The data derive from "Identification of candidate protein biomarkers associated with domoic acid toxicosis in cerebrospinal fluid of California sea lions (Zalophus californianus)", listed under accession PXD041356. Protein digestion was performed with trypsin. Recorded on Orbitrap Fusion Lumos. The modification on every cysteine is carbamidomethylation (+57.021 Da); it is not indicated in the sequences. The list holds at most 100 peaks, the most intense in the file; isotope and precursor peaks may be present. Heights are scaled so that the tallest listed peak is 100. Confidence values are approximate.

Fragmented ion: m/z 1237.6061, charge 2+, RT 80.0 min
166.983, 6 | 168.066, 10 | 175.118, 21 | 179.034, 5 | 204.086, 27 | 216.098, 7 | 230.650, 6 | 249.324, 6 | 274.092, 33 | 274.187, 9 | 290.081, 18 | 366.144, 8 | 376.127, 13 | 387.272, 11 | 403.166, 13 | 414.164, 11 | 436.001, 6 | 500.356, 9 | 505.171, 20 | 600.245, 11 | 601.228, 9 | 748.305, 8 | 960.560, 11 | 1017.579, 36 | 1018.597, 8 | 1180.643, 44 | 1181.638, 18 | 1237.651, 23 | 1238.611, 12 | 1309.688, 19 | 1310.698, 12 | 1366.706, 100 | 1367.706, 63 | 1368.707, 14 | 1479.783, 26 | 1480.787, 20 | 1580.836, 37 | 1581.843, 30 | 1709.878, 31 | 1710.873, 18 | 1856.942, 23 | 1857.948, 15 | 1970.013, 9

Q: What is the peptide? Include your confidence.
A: TNCELFETLGEYGFQNALLVR
Confidence in the match: 99%

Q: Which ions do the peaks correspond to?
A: 175.118 y1, 274.187 y2, 387.272 y3, 500.356 y4, 960.560 y8, 1017.579 y9, 1180.643 y10, 1309.688 y11, 1366.706 y12, 1479.783 y13, 1580.836 y14, 1709.878 y15, 1856.942 y16, 1970.013 y17, 216.098 b2, 376.127 b3, 505.171 b4, 600.245 b5-18, 601.228 b5-17, 290.081 internal CE, 403.166 internal CEL, 1181.638 y10 isotope, 1310.698 y11 isotope, 1367.706 y12 isotope, 1368.707 y12 2nd isotope, 1480.787 y13 isotope, 1581.843 y14 isotope, 1710.873 y15 isotope, 1857.948 y16 isotope